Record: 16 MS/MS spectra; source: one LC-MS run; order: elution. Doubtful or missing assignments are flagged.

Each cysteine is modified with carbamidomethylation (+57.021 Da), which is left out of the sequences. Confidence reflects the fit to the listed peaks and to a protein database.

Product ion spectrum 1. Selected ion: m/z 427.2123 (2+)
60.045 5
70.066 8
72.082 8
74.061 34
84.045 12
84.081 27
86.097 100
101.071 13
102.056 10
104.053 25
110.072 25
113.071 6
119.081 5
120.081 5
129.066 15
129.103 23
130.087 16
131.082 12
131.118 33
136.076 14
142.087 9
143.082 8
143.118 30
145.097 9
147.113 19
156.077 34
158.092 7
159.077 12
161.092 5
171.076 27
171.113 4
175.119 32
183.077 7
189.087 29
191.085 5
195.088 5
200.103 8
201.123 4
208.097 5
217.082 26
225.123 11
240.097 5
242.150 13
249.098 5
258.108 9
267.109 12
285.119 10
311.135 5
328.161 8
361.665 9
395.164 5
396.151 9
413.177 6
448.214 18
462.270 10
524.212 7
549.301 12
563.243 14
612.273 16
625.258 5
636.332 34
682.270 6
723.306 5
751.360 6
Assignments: 175.119 y1 | 462.270 y4 | 549.301 y5 | 636.332 y6 | 751.360 y7 | 217.082 b2 | 158.092 y1-NH3 | 74.061 a1 | 189.087 a2 | 60.045 imm. S | 86.097 imm. L/I
First choice: TDSSSSLR at M+1
Conf.: 90%
Elemental formula: C32H57N11O16 | Precursor neutral mass: 852.410 Da (M+1 peak)

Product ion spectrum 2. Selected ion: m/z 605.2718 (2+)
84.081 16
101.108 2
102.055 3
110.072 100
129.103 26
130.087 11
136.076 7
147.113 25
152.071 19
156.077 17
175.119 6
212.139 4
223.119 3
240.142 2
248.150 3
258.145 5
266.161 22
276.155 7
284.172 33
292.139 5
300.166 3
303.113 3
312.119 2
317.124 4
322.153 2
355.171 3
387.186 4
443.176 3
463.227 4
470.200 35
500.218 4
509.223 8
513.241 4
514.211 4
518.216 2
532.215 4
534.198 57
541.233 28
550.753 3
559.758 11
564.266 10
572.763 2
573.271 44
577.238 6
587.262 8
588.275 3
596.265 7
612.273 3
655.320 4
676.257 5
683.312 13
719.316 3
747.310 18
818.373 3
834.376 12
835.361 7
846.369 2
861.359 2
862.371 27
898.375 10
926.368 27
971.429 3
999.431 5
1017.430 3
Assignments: -
First choice: no peptide assigned
Precursor neutral mass: 1208.529 Da

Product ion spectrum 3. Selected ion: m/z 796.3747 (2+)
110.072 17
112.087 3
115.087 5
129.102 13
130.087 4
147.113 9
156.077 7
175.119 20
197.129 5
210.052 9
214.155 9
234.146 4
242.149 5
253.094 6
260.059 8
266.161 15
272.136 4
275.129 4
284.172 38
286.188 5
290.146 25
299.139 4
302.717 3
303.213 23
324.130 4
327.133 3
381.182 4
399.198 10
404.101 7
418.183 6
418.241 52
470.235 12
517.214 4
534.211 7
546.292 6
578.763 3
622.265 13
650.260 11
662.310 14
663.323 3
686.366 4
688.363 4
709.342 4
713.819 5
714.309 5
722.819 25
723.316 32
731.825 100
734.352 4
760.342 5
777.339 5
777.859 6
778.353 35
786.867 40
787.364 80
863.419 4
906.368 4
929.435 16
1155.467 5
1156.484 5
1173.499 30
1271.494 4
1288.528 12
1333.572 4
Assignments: 147.113 y1 | 303.213 y2 | 418.241 y3 | 662.310 y5 | 777.339 y6 | 242.149 b2 | 929.435 b8 | 1173.499 b10 | 1288.528 b11 | 722.819 b12^2 | 129.102 y1-H2O | 130.087 y1-NH3 | 286.188 y2-NH3 | 399.198 b7-NH3^2 | 1156.484 b10-NH3 | 1271.494 b11-NH3 | 713.819 b12-H2O^2 | 714.309 b12-NH3^2 | 214.155 a2 | 786.867 prec-H2O^2 | 787.364 prec-NH3^2 | 272.136 internal DR | 112.087 imm. R-NH3 | 723.316 b12^2 iso1
First choice: QLASREEDEDDRK at M+1
Conf.: 99%
Elemental formula: C62H103N21O28 | Precursor neutral mass: 1590.735 Da (M+1 peak)

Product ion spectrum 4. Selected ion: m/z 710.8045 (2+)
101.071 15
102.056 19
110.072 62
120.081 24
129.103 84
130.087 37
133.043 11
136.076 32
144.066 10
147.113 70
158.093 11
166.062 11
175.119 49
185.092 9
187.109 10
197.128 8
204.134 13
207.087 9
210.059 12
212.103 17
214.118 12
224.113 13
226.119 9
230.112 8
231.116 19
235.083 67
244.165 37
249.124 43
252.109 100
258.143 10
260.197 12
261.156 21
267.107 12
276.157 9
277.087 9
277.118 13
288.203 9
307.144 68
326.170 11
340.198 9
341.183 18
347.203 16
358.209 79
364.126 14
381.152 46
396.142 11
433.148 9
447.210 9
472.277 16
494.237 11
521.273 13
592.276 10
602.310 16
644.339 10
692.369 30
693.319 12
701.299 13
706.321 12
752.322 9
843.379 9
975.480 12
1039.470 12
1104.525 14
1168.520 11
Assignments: 147.113 y1 | 307.144 y2 | 592.276 y5 | 706.321 y6 | 843.379 y7 | 277.118 b2 | 129.103 y1-H2O | 130.087 y1-NH3 | 102.056 a1 | 249.124 a2 | 701.299 prec-H2O^2 | 110.072 imm. H | 120.081 imm. F | 133.043 imm. C(cam)
First choice: EFENGHNGLDCK at M+1
Conf.: 99%
Elemental formula: C58H86N18O22S | Precursor neutral mass: 1419.594 Da (M+1 peak)

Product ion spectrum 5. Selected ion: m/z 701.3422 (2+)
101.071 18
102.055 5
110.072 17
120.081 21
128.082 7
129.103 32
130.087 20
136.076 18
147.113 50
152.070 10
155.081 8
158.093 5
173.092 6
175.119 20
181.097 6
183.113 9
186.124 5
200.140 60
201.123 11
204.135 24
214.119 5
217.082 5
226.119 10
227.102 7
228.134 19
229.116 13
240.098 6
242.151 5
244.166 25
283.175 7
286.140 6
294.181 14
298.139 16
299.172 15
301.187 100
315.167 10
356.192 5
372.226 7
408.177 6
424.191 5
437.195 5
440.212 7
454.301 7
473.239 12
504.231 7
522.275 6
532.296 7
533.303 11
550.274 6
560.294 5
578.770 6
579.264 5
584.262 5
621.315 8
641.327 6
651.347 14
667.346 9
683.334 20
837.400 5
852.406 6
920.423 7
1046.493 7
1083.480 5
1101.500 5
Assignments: -
First choice: unidentified
Precursor neutral mass: 1400.670 Da

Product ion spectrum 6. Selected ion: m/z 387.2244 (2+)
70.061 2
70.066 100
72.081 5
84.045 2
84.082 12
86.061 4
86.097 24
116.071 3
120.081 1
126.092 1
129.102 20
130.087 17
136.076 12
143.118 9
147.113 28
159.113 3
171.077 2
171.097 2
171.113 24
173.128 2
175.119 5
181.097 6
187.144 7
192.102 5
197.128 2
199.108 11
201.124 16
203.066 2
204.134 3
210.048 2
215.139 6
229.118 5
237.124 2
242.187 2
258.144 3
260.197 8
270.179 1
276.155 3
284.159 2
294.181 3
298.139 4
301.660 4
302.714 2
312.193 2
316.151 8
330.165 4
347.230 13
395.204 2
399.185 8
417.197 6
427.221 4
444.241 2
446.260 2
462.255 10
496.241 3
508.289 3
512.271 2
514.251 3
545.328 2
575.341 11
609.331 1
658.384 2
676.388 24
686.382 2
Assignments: 147.113 y1 | 260.197 y2 | 347.230 y3 | 462.255 y4 | 575.341 y5 | 676.388 y6 | 199.108 b2 | 312.193 b3 | 427.221 b4 | 514.251 b5 | 129.102 y1-H2O | 130.087 y1-NH3 | 242.187 y2-H2O | 444.241 y4-H2O | 658.384 y6-H2O | 181.097 b2-H2O | 294.181 b3-H2O | 496.241 b5-H2O | 609.331 b6-H2O | 171.113 a2 | 173.128 internal SL-CO | 187.144 internal TL-CO | 197.128 internal TL-H2O | 201.124 internal SL | 203.066 internal DS | 215.139 internal TL | 229.118 internal LD | 298.139 internal LDS-H2O | 316.151 internal LDS | 330.165 internal TLD | 417.197 internal TLDS | 70.066 imm. P | 84.082 imm. K-NH3 | 86.097 imm. L/I
First choice: PTLDSLK
Conf.: 99%
Elemental formula: C34H60N8O12 | Precursor neutral mass: 772.434 Da

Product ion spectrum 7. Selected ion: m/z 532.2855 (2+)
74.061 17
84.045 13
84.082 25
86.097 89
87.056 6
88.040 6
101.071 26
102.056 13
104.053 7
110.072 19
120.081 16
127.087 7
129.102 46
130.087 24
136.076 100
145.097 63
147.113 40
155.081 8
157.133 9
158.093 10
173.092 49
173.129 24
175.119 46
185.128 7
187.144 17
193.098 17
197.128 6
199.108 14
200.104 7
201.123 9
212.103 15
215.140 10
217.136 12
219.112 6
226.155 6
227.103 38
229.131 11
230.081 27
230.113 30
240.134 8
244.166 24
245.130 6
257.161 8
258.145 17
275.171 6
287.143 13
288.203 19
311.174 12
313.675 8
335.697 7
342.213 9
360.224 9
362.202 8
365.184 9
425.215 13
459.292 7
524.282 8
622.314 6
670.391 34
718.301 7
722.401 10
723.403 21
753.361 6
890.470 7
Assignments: 147.113 y1 | 360.224 y3 | 459.292 y4 | 670.391 y6 | 335.697 y6^2 | 890.470 y8 | 173.092 b2 | 230.113 b3 | 129.102 y1-H2O | 130.087 y1-NH3 | 342.213 y3-H2O | 155.081 b2-H2O | 212.103 b3-H2O | 74.061 a1 | 145.097 a2 | 311.174 internal PNV | 425.215 internal PNVN | 524.282 internal PNVNV | 84.082 imm. K-NH3 | 87.056 imm. N | 136.076 imm. Y
First choice: TAGYPNVNVK at M+1
Conf.: 99%
Elemental formula: C47H75N13O15 | Precursor neutral mass: 1062.556 Da (M+1 peak)

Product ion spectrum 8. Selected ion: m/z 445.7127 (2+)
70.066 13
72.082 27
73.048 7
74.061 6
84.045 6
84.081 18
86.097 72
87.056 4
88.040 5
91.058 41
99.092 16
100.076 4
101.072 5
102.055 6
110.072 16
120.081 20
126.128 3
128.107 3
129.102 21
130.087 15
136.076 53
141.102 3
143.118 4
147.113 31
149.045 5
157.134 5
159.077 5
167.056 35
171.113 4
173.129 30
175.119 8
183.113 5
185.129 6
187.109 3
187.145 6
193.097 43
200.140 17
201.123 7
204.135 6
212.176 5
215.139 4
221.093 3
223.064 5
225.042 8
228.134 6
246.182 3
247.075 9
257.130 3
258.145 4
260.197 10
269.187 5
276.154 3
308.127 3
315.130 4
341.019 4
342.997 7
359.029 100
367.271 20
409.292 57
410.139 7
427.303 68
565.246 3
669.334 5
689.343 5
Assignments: -
First choice: not identified
Precursor neutral mass: 889.411 Da

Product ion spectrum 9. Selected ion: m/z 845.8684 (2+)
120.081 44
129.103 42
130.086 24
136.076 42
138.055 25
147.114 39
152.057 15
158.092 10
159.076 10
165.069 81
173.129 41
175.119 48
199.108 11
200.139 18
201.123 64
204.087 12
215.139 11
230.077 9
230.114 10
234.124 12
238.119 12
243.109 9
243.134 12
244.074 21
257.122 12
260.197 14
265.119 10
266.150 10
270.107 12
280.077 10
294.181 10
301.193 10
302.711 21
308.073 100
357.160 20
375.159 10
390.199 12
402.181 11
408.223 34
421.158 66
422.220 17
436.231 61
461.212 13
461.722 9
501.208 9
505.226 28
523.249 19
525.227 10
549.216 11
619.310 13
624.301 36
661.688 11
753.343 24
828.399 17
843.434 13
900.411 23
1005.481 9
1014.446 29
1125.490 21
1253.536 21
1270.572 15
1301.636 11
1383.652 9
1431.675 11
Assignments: 147.114 y1 | 294.181 y2 | 408.223 y3 | 523.249 y4 | 624.301 y5 | 753.343 y6 | 900.411 y7 | 1014.446 y8 | 1270.572 y10 | 1383.652 y11 | 308.073 b2 | 421.158 b3 | 549.216 b4 | 129.103 y1-H2O | 130.086 y1-NH3 | 1125.490 y9-NH3 | 1253.536 y10-NH3 | 244.074 b2-CH4SO | 357.160 b3-CH4SO | 280.077 a2 | 402.181 internal CLQ | 120.081 imm. F
First choice: M[+15.9949]CLQQNFETDNFK
Conf.: 99%
Elemental formula: C71H107N19O25S2 | Precursor neutral mass: 1689.722 Da

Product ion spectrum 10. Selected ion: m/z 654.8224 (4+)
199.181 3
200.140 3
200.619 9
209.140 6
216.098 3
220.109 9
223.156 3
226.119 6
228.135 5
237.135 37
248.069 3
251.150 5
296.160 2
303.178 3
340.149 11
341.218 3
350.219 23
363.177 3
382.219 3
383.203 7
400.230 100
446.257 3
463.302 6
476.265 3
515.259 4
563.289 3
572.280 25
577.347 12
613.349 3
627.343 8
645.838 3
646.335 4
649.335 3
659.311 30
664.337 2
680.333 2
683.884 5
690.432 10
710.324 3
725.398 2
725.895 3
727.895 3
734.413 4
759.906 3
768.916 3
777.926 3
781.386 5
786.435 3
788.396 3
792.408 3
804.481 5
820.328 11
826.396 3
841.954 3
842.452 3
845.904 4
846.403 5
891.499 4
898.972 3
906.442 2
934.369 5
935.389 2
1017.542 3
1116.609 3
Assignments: 303.178 y2 | 400.230 y3 | 200.619 y3^2 | 515.259 y4 | 572.280 y5 | 659.311 y6 | 934.369 y8 | 237.135 b2 | 350.219 b3 | 463.302 b4 | 577.347 b5 | 690.432 b6 | 804.481 b7 | 891.499 b8 | 446.257 b8^2 | 1116.609 b10 | 627.343 b11^2 | 683.884 b12^2 | 734.413 b13^2 | 777.926 b14^2 | 841.954 b15^2 | 382.219 y3-H2O | 383.203 y3-NH3 | 725.398 b13-H2O^2 | 725.895 b13-NH3^2 | 768.916 b14-H2O^2 | 209.140 a2 | 200.140 internal LN-CO | 216.098 internal SQ | 223.156 internal HL-CO | 226.119 internal PQ | 228.135 internal LN | 248.069 internal CS | 251.150 internal HL | 341.218 internal LLN | 363.177 internal PQH | 476.265 internal PQHI | 664.337 internal PQHITS | 842.452 b15^2 iso1
First choice: VHLLNLNSPQHITSQN[+0.9840]CSGDPQR
Conf.: 90%
Elemental formula: C108H174N36O38S | Precursor neutral mass: 2615.260 Da

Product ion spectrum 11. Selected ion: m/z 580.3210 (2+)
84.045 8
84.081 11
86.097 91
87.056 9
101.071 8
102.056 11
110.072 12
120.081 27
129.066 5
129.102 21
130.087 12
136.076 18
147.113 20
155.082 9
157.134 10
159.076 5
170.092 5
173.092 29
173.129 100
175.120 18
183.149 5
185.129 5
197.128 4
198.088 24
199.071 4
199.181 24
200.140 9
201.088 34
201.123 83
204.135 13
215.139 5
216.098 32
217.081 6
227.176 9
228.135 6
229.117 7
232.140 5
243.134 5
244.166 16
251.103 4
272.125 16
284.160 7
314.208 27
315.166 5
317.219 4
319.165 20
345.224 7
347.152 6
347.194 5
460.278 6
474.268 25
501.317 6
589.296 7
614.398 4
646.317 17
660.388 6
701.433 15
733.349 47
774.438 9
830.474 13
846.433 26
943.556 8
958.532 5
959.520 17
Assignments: 147.113 y1 | 347.194 y3 | 460.278 y4 | 660.388 y6 | 774.438 y7 | 201.088 b2 | 272.125 b3 | 129.102 y1-H2O | 130.087 y1-NH3 | 173.092 a2 | 314.208 internal SLL | 315.166 internal LNS | 84.045 imm. E-H2O | 84.081 imm. K-NH3 | 86.097 imm. L/I | 87.056 imm. N | 102.056 imm. E
First choice: AEALNSLLAEK at M+1
Conf.: 80%
Precursor neutral mass: 1158.627 Da (M+1 peak)

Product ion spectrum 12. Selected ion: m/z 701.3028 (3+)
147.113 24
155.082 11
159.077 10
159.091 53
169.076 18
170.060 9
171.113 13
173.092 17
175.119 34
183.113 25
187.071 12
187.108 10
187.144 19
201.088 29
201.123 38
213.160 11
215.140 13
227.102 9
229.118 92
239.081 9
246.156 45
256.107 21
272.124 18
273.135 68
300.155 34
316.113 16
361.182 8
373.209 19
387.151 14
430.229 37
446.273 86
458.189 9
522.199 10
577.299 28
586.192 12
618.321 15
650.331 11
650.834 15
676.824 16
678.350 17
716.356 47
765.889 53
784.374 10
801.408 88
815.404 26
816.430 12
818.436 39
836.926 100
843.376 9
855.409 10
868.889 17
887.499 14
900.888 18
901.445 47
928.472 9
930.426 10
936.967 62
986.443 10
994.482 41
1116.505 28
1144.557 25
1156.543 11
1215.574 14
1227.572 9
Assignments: 147.113 y1 | 373.209 y3 | 187.108 y3^2 | 430.229 y4 | 577.299 y5 | 678.350 y6 | 815.404 y7 | 930.426 y8 | 1116.505 y9 | 1215.574 y10 | 676.824 y11^2 | 843.376 y14^2 | 900.888 y15^2 | 868.889 y15-CH4SO^2 | 273.135 a2 | 159.091 imm. W
First choice: NWDDM[+15.9949]AHVWDHTFGPEK at M+1
Conf.: 98%
Elemental formula: C94H125N25O29S | Precursor neutral mass: 2100.887 Da (M+1 peak)

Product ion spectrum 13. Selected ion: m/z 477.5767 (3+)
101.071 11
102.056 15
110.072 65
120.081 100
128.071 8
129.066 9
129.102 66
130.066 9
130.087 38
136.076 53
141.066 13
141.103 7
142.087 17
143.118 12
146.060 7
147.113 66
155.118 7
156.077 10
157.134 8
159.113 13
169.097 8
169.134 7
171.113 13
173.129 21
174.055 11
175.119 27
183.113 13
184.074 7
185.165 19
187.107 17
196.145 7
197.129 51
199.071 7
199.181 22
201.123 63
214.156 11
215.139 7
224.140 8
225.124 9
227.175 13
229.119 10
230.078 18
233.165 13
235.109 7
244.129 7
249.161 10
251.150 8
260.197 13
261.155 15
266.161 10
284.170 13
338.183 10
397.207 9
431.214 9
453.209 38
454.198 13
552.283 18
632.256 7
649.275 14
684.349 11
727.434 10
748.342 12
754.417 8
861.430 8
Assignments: 147.113 y1 | 284.170 y2 | 431.214 y3 | 649.275 y4 | 748.342 y5 | 861.430 y6 | 129.102 y1-H2O | 130.087 y1-NH3 | 266.161 y2-H2O | 632.256 y4-NH3 | 684.349 y5-CH4SO | 224.140 b2-H2O | 225.124 b2-NH3 | 338.183 b3-H2O | 453.209 b4-H2O | 454.198 b4-NH3 | 552.283 b5-H2O | 101.071 a1 | 214.156 a2 | 110.072 imm. H
First choice: QLNDVLVW[+31.9898]M[+15.9949]HK
Conf.: 90%
Elemental formula: C63H99N17O19S | Precursor neutral mass: 1429.708 Da

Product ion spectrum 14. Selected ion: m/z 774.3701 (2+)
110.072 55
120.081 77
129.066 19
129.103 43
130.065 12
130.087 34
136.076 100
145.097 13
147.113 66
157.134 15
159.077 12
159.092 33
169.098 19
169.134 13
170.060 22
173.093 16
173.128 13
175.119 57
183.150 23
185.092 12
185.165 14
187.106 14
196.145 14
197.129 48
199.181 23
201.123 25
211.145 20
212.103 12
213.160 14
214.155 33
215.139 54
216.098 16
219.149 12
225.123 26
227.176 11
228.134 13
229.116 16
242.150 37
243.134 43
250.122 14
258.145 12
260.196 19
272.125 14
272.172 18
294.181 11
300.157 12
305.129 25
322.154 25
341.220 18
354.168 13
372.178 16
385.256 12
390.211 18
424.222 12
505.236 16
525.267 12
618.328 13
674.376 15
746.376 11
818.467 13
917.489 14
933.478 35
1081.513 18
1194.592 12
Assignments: -
First choice: not identified
Precursor neutral mass: 1546.726 Da

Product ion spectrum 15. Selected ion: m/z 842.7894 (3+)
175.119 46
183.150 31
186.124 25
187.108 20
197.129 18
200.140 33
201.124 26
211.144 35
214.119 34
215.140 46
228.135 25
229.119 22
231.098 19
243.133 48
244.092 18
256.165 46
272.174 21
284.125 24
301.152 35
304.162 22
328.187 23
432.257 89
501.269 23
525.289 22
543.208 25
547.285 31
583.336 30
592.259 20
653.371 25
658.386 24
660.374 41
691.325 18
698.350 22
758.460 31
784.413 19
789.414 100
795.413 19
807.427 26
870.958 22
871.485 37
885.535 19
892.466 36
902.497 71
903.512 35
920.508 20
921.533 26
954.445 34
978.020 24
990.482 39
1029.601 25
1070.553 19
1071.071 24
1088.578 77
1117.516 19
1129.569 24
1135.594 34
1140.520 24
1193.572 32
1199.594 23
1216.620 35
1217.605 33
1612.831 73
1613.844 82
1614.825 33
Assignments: 432.257 y3 | 547.285 y4 | 660.374 y5 | 789.414 y6 | 902.497 y7 | 1088.578 y8 | 1216.620 y9 | 1612.831 y13 | 870.958 y14^2 | 920.508 y15^2 | 978.020 y16^2 | 1071.071 y18^2 | 1135.594 y19^2 | 256.165 b3 | 1070.553 y8-H2O | 1199.594 y9-NH3 | 284.125 internal PDA | 1613.844 y13 iso1
First choice: AALESVN[+0.9840]VKPDALQWIEIDERK at M+1
Conf.: 55%
Other possibilities: AALESVNVKPDALQWIEIDERK at M+2 - 30%
Precursor neutral mass: 2525.346 Da (M+1 peak)

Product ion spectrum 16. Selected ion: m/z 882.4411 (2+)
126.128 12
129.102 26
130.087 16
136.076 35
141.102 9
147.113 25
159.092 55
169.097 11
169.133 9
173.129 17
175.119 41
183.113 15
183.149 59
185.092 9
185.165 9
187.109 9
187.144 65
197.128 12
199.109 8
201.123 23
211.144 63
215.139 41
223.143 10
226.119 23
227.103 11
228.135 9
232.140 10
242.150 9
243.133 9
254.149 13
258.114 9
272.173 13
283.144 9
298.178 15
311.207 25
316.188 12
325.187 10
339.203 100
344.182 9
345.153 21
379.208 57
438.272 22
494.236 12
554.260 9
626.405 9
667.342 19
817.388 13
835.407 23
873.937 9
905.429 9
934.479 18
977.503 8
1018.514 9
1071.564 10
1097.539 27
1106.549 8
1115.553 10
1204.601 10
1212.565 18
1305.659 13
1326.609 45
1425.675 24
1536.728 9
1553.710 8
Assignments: -
First choice: no peptide assigned
Precursor neutral mass: 1762.868 Da

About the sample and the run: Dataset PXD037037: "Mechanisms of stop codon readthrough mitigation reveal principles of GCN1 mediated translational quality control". Species listed for the study: Caenorhabditis elegans and Homo sapiens. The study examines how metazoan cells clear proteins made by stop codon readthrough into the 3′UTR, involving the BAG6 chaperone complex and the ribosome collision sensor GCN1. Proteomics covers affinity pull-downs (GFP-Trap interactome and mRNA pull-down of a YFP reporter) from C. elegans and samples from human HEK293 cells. Enzyme used for proteolysis: trypsin. Which instrument and fragmentation? Q Exactive HF and HCD.